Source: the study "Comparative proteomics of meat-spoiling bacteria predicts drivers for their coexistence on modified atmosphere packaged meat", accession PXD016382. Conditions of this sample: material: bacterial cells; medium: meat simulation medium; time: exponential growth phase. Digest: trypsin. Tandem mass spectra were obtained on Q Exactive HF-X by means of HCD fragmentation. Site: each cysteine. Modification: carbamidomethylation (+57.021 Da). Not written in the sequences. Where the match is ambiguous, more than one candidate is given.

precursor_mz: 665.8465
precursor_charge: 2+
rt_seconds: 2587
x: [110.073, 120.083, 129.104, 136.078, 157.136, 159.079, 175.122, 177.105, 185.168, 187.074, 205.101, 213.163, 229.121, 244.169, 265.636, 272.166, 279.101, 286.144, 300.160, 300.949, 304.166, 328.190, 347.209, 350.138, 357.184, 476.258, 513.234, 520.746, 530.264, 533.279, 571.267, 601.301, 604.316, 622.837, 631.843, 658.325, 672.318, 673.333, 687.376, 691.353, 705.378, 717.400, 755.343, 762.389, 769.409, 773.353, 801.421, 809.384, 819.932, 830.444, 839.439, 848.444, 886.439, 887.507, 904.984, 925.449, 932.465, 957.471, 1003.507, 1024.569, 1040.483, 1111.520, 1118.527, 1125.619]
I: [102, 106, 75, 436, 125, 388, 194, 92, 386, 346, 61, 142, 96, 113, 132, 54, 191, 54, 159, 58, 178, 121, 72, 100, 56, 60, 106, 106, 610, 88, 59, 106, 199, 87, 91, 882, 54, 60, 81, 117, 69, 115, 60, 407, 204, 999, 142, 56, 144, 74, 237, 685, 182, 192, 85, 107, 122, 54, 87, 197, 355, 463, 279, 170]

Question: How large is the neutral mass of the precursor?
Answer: 1329.678 Da, found by subtracting 1.00728 from the m/z and multiplying the difference by 2.

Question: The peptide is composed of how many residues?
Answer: 12 amino acid residues.

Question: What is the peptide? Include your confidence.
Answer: VLDAMNSLDQPK, 99%

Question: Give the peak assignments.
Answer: 129.104 -> y_1-H2O, 185.168 -> a_2, 213.163 -> b_2, 244.169 -> y_2, 328.190 -> b_3, 530.264 -> b_5, 687.376 -> y_6, 801.421 -> y_7, 932.465 -> y_8, 1003.507 -> y_9, 1118.527 -> y_10
Apparently also in the isolation window: KGFAEASAYDAIDGAPEER (3+), giving 175.122 -> y_1, 304.166 -> y_2, 533.279 -> b_5, 601.301 -> y_5, 604.316 -> b_6, 658.325 -> y_6, 691.353 -> b_7, 762.389 -> b_8, 773.353 -> y_7, 886.439 -> y_8, 925.449 -> b_9, 957.471 -> y_9, 1040.483 -> b_10, 1111.520 -> b_11